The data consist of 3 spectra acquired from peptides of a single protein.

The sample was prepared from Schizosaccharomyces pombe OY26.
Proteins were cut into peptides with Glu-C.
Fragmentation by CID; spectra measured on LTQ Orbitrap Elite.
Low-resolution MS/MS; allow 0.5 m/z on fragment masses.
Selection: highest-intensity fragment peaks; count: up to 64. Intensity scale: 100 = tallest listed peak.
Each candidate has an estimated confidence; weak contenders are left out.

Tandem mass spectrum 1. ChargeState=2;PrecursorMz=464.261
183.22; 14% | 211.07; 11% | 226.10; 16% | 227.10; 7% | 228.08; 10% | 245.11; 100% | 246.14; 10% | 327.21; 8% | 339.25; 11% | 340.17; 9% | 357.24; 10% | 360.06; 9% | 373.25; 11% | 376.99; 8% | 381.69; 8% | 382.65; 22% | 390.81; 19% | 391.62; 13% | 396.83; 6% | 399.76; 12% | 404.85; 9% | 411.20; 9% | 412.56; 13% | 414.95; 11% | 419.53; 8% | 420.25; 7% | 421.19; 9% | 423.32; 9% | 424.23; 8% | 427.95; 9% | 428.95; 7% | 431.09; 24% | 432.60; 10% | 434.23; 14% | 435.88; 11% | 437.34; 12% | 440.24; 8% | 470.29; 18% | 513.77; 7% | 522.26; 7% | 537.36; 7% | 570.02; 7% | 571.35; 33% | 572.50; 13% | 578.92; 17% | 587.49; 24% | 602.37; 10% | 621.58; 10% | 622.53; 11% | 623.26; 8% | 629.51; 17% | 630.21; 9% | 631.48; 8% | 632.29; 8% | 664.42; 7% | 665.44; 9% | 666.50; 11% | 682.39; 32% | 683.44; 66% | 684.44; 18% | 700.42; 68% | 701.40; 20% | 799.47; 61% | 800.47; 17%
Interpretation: KVETPKPE, probability 99%
Explained peaks:
  245.11 y2
  373.25 y3
  470.29 y4
  571.35 y5
  700.42 y6
  799.47 y7
  357.24 b3
  683.44 b6
  339.25 b3-H2O
  440.24 b4-H2O
  537.36 b5-H2O
  665.44 b6-H2O
  228.08 b2 or y2-NH3
  572.50 y5 M+1
  684.44 b6 M+1
  701.40 y6 M+1
  800.47 y7 M+1

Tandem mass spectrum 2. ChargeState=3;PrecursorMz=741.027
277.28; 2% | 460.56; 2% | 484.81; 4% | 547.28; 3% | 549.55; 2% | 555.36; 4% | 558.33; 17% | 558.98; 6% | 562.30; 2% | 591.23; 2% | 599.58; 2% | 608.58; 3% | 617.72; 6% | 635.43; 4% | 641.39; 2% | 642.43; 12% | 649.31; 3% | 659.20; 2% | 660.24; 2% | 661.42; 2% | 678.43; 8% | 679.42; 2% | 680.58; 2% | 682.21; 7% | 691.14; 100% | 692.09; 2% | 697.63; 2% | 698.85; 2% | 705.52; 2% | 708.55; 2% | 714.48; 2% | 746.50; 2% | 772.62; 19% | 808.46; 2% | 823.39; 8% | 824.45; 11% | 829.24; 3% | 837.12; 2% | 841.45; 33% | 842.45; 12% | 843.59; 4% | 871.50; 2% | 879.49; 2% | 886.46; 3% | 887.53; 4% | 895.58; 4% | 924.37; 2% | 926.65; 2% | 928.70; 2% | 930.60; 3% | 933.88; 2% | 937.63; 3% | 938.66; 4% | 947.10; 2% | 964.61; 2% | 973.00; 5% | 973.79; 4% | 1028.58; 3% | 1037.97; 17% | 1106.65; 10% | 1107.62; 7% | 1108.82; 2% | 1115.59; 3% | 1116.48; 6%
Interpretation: SFQSDIYPPAPSGKPSLTAEE, probability 99%
Explained peaks:
  649.31 y6
  746.50 y7
  1115.59 y11
  558.33 y11++
  642.43 y13++
  691.14 y14++
  772.62 y15++
  829.24 y16++
  678.43 b6
  841.45 b7
  938.66 b8
  1106.65 b10
  937.63 b18++
  1037.97 b20++
  547.28 b5-H2O
  823.39 b7-H2O
  824.45 b7-NH3
  679.42 b6 M+1
  842.45 b7 M+1
  1107.62 b10 M+1

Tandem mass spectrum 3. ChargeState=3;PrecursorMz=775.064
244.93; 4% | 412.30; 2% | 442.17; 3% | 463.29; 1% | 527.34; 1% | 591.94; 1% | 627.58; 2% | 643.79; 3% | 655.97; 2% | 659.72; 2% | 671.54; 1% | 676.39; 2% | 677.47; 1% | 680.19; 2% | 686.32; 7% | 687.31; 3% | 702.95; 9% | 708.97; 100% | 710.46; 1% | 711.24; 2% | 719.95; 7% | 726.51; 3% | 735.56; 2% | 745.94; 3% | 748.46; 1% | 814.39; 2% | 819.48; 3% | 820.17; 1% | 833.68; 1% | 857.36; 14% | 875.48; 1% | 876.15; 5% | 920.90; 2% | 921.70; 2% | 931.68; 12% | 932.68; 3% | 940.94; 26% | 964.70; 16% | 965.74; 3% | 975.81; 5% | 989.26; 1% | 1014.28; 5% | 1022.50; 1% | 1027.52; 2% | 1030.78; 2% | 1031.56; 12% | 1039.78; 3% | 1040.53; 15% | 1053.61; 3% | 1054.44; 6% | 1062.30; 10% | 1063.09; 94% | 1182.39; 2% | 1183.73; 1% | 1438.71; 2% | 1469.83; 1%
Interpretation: AQPVSKPKESAEEQKPSKEPE, probability 99%
Explained peaks:
  244.93 y2
  686.32 y6
  857.36 y15++
  920.90 y16++
  964.70 y17++
  1014.28 y18++
  1062.30 y19++
  708.97 y19+++
  975.81 b18++
  1040.53 b19++
  702.95 y19-H2O+++
  687.31 y6 M+1

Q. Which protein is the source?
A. Coronin-like protein crn1 (crn1, O13923).

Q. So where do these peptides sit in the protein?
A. SFQSDIYPPAPSGKPSLTAEE (358-378), KVETPKPE (424-431), AQPVSKPKESAEEQKPSKEPE (432-452).

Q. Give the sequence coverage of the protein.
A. 50 of the 601 residues, or 8%.